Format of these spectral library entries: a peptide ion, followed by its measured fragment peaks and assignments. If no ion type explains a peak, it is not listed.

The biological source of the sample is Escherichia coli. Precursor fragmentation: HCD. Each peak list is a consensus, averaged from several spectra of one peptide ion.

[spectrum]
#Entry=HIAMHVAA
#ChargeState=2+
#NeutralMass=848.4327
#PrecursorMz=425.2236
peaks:
104.053 (252) immonium M
110.072 (9999) immonium H
143.118 (842) int VA-28
161.092 (712) y2
171.113 (806) int VA
209.140 (273) int HV-28
223.156 (2171) a2
237.135 (354) int HV
241.114 (219) int MH-28
251.151 (1431) b2
269.107 (213) int MH
295.647 (3579) b5^2
304.177 (524) b3-18
322.188 (1550) b3
340.145 (1359) int AMH
345.181 (558) b6^2
453.228 (3418) b4
562.292 (1114) a5
590.288 (2184) b5
Estimated probability: 98%